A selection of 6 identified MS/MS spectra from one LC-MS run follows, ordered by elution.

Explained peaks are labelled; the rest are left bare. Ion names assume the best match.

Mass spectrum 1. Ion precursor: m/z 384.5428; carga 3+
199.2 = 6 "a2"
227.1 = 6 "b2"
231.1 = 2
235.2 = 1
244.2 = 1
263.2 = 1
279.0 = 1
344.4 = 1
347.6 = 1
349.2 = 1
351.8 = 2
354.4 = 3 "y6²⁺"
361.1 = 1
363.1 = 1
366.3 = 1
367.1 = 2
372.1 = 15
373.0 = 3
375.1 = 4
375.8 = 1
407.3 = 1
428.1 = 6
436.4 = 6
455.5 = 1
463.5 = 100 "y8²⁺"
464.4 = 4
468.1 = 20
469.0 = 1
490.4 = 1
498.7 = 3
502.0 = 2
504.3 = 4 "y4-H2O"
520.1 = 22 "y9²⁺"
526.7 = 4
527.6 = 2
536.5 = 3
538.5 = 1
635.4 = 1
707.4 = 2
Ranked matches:
1) LLAFGKDMEK [confident]
Measured neutral mass: 1150.607 Da

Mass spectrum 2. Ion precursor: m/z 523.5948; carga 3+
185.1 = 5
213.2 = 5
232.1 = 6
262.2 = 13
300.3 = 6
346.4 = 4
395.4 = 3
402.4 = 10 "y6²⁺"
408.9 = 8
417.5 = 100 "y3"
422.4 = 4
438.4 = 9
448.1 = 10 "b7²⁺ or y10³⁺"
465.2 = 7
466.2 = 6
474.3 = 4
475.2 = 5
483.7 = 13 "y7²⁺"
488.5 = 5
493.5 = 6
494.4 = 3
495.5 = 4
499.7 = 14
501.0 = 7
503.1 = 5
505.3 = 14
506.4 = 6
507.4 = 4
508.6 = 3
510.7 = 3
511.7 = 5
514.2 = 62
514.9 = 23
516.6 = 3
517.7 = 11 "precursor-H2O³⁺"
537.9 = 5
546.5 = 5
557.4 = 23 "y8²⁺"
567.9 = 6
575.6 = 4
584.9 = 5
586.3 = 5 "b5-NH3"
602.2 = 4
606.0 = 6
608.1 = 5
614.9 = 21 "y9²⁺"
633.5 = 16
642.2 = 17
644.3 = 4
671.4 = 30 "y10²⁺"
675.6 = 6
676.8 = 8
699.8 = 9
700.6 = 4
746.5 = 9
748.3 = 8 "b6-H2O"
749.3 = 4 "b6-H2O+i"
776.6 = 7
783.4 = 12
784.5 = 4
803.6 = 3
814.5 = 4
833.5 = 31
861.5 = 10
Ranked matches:
1) QVIDFYKEEQNR [confident]
Measured neutral mass: 1567.763 Da

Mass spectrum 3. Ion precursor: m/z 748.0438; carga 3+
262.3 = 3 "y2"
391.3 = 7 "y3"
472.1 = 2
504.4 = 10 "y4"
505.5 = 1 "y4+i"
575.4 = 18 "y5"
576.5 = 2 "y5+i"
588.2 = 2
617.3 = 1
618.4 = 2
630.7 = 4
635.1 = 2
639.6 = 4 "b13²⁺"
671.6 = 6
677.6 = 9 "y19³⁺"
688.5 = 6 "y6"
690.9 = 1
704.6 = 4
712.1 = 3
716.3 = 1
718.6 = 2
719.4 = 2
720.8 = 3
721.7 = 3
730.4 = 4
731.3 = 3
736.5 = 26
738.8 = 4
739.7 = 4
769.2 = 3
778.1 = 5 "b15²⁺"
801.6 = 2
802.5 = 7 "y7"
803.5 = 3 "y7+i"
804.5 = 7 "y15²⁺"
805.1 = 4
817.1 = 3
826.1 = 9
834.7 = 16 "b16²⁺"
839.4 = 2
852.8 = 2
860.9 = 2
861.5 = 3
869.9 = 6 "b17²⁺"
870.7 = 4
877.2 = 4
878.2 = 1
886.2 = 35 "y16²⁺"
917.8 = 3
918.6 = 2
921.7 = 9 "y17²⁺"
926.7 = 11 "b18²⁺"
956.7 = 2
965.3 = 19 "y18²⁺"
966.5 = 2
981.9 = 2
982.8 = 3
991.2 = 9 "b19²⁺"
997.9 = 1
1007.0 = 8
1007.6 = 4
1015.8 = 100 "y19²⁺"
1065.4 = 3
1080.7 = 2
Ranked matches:
1) IVTSAYNGGKGNDYNLAIESR [confident]
Measured neutral mass: 2241.110 Da

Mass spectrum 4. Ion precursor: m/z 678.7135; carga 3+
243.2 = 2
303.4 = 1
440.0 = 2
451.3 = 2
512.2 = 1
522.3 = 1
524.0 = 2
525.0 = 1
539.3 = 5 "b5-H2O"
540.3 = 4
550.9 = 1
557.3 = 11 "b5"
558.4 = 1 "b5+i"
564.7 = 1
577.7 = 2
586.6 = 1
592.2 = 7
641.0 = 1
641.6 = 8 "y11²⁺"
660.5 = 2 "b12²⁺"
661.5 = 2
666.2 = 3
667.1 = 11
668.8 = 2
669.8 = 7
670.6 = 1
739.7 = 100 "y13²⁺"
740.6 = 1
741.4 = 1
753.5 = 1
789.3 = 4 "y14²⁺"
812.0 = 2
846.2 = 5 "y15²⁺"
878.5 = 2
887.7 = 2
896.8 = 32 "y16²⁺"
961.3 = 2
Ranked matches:
1) LETNVPVPRPSEDQVLIK [fairly confident]
Measured neutral mass: 2033.119 Da

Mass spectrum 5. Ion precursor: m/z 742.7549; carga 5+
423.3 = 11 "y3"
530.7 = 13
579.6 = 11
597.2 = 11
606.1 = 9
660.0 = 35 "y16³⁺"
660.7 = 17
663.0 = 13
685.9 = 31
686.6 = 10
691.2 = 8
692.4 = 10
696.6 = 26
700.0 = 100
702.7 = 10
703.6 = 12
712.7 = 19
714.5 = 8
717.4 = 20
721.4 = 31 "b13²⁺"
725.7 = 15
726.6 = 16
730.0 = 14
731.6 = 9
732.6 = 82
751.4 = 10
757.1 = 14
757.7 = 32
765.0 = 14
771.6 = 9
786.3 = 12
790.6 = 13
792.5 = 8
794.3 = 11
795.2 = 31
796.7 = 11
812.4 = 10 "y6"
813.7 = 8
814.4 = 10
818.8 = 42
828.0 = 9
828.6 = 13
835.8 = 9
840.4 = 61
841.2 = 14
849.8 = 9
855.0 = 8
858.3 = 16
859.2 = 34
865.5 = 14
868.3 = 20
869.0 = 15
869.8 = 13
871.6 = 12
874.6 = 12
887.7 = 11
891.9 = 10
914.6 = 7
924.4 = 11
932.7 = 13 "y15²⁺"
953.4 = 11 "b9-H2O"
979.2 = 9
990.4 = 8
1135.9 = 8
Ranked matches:
1) ESHSSQLSDKENVYEIQFHAVKPEDMEEYLK [fairly confident]
Measured neutral mass: 3708.738 Da

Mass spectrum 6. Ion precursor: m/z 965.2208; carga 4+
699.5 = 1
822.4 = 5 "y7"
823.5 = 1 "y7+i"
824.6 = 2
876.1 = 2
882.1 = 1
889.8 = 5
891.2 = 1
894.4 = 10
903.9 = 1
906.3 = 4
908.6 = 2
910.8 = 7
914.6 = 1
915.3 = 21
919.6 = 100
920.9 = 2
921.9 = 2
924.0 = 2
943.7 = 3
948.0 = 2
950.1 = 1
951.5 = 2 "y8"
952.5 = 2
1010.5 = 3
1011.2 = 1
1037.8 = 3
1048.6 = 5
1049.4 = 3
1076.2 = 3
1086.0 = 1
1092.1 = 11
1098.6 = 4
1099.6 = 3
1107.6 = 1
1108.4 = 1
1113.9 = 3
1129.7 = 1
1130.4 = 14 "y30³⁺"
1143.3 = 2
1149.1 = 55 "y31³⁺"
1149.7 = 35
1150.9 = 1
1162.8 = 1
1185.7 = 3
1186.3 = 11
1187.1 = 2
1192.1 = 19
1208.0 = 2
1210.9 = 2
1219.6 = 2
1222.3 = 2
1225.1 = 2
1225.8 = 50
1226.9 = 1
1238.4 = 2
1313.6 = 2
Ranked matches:
1) AITQGDEDMQVAEAGQPFKESLDLSVFEPDHINVK [fairly confident]
Measured neutral mass: 3856.854 Da

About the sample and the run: Organism of origin: Magallana gigas. Experimental condition: material: gill mitochondria. Proteolysis was carried out with trypsin. Fragmentation method: CID. Fragment tolerance: 0.5 m/z.